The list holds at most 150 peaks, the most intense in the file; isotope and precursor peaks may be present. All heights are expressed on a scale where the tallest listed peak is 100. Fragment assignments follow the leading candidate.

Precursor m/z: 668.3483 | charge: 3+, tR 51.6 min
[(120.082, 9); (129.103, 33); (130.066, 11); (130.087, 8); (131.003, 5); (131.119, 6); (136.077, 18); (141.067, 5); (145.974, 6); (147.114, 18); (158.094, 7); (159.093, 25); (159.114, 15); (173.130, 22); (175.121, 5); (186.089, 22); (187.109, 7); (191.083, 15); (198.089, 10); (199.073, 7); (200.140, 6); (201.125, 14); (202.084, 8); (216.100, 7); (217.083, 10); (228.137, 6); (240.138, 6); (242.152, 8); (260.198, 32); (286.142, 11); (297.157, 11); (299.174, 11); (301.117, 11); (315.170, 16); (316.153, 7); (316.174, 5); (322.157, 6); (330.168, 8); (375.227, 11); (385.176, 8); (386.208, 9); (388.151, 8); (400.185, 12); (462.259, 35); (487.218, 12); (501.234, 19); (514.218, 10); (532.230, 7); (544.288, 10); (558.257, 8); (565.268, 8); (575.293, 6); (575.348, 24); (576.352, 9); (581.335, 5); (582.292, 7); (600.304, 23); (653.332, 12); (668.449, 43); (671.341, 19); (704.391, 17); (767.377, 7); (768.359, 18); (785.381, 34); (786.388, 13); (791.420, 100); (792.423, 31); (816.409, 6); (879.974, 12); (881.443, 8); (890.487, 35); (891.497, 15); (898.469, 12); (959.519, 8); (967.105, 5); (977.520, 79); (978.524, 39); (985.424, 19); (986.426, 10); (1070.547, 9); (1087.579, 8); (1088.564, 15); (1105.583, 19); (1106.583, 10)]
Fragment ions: y1 at 147.114, y2 at 260.198, y3 at 375.227, y4 at 462.259, y5 at 575.348, y6 at 704.391, y7 at 791.420, y8 at 890.487, y9 at 977.520, y10 at 1105.583, b2 at 201.125, b3 at 315.170, b4 at 386.208, b5 at 501.234, b6 at 600.304, b7 at 671.341, b8 at 785.381, b9 at 898.469, y1-H2O at 129.103, y1-NH3 at 130.087, y9-H2O at 959.519, y10-H2O at 1087.579, y10-NH3 at 1088.564, y10-H2O(2+) at 544.288, b3-H2O at 297.157, b6-H2O at 582.292, b7-H2O at 653.332, b8-H2O at 767.377, b8-NH3 at 768.359, b9-NH3 at 881.443, a2 at 173.130, int(NA-CO) at 158.094, int(SV-CO) at 159.114, int(NA) at 186.089, int(SV) at 187.109, int(QS-H2O) at 198.089, int(SE-H2O) at 199.073, int(NL-CO) at 200.140, int(SN) at 202.084, int(QS) at 216.100, int(SE) at 217.083, int(NL) at 228.137, int(LQ) at 242.152, int(ADV) at 286.142, int(ANL) at 299.174, int(NAD) at 301.117, int(VSE) at 316.153, int(SEL) at 330.168, int(SNAD) at 388.151, int(NADV) at 400.185, b3 isotope at 316.174, y5 isotope at 576.352, b8 isotope at 786.388, y7 isotope at 792.423, y8 isotope at 891.497, y9 isotope at 978.524, y10 isotope at 1106.583
Ranked matches:
#1 LSNADVANLQSVSELSDLK [99%]
Mods: none; Formula: C84H143N23O33; Theoretical neutral mass: 2002.0219 Da; Precursor mass error: +0.6 ppm; Explained intensity: 77%; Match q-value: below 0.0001

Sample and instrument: The proteins were cleaved with trypsin. Spectra were acquired by HCD fragmentation; the instrument was Orbitrap Exploris 480.